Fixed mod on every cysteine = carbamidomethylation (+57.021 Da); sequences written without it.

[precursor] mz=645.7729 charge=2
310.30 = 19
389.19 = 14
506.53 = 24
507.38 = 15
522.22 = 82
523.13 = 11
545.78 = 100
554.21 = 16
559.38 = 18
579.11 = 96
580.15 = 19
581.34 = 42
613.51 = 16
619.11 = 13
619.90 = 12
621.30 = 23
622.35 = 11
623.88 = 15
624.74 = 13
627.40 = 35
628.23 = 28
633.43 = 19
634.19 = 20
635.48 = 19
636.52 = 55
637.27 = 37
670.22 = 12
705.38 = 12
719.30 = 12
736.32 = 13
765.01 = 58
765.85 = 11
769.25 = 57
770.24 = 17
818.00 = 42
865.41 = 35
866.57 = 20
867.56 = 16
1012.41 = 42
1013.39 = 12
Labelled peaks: y2 310.30, y4 522.22, y5 621.30, y6 736.32, y7 865.41, y8 1012.41, b5 670.22, b6 769.25, y6-NH3 719.30, precursor-H2O^2 636.52, y4+i 523.13, y5+i 622.35, b6+i 770.24, y7+i 866.57, y8+i 1013.39
Sequence: MFM(+15.99)EDVPDYK [99%]
Precursor error: +0.3 ppm
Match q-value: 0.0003
Protein match: Ferredoxin--NADP reductase, chloroplastic (KP509_29G022800, A0A8T2R720)
Residues: 250-259
Precursor neutral mass: 1289.531 Da
Order not fixed by the main ion series: M1-F2, P7-D8, Y9-K10

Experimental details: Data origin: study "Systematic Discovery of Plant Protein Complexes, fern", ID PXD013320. The sample was sourced from Ceratopteris richardii. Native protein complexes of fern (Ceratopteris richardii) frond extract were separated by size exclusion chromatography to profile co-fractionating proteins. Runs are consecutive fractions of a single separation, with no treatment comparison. Sample conditions: run type: fraction series; material: frond extract; extract: native extract, size exclusion chromatography. The enzyme used for digestion was trypsin. The instrument was Orbitrap Fusion. The fragment scans are low resolution (about ±0.5 m/z).